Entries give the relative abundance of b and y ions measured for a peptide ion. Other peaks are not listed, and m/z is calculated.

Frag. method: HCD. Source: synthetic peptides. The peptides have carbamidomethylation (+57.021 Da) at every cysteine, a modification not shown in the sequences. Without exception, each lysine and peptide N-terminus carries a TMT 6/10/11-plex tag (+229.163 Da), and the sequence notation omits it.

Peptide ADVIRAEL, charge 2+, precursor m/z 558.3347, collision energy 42
(132.102,8) [y1]
(301.207,11) [b1]
(332.182,2) [y3]
(392.748,35) [b5(2+)]
(416.234,84) [b2]
(428.266,4) [b6(2+)]
(488.283,9) [y4]
(492.787,12) [b7(2+)]
(515.303,100) [b3]
(601.367,6) [y5]
(628.387,32) [b4]
(700.435,44) [y6]
(815.462,9) [y7]

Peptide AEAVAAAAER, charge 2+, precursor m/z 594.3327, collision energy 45
(175.119,100) [y1]
(301.207,23) [b1]
(304.162,7) [y2]
(375.199,9) [y3]
(430.250,44) [b2]
(446.236,10) [y4]
(501.287,70) [b3]
(517.273,10) [y5]
(588.310,13) [y6]
(600.355,62) [b4]
(671.393,75) [b5]
(687.378,8) [y7]
(742.430,45) [b6]
(758.416,20) [y8]
(813.467,18) [b7]
(884.504,3) [b8]
(887.458,11) [y9]

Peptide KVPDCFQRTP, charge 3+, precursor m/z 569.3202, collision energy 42
(116.071,29) [y1]
(217.118,9) [y2]
(294.218,65) [b1(2+)]
(343.752,34) [b2(2+)]
(373.219,7) [y3]
(449.792,100) [b4(2+)]
(501.278,6) [y4]
(529.807,39) [b5(2+)]
(587.428,24) [b1]
(603.341,21) [b6(2+)]
(648.346,6) [y5]
(667.371,18) [b7(2+)]
(686.497,7) [b2]
(808.377,43) [y6]
(923.404,8) [y7]
(1020.457,29) [y8]
(1119.525,7) [y9]

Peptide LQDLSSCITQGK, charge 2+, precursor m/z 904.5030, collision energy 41
(343.254,46) [b1]
(376.276,23) [y1]
(433.297,39) [y2]
(471.313,27) [b2]
(561.356,20) [y3]
(586.340,100) [b3]
(662.403,28) [y4]
(699.424,20) [b4]
(775.488,8) [y5]
(786.456,16) [b5]
(873.488,9) [b6]
(935.518,6) [y6]
(1022.550,7) [y7]
(1033.519,15) [b7]
(1109.582,9) [y8]
(1146.603,4) [b8]
(1222.666,7) [y9]
(1247.650,2) [b9]
(1337.693,3) [y10]
(1465.752,2) [y11]

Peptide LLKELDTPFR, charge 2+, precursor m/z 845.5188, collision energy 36
(175.119,18) [y1]
(343.254,12) [b1]
(419.240,10) [y3]
(456.338,6) [b2]
(520.288,100) [y4]
(585.879,15) [b6(2+)]
(617.853,1) [y8(2+)]
(635.315,3) [y5]
(636.402,6) [b7(2+)]
(674.395,3) [y9(2+)]
(748.399,7) [y6]
(758.463,5) [b9(2+)]
(813.596,6) [b3]
(877.441,3) [y7]
(942.639,9) [b4]
(1055.723,5) [b5]
(1170.750,68) [b6]
(1234.699,4) [y8]
(1271.797,5) [b7]
(1347.783,5) [y9]
(1515.919,6) [b9]